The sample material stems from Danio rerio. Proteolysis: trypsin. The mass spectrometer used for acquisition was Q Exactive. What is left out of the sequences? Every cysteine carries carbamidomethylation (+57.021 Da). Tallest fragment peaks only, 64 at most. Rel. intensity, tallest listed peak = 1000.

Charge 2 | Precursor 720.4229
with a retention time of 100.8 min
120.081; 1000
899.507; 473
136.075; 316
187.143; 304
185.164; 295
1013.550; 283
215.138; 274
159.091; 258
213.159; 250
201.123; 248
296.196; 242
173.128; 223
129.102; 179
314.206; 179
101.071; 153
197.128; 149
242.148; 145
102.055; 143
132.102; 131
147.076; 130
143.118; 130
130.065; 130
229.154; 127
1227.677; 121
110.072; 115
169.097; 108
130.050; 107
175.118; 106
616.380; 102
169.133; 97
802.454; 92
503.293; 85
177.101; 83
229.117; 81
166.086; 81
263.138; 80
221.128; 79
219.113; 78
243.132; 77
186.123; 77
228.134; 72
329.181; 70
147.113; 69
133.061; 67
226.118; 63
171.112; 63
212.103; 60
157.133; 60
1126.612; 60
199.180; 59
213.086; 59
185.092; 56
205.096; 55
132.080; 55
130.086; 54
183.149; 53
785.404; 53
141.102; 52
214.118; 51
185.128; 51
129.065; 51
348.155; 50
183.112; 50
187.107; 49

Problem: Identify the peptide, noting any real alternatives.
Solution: VLTINPWLTQVR, confident, 99%

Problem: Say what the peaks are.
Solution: 175.118 [y1], 503.293 [y4], 616.380 [y5], 802.454 [y6], 899.507 [y7], 1013.550 [y8], 1227.677 [y10], 213.159 [b2], 314.206 [b3], 296.196 [b3-H2O], 185.164 [a2], 329.181 [TIN internal], 101.071 [Q immonium], 159.091 [W immonium]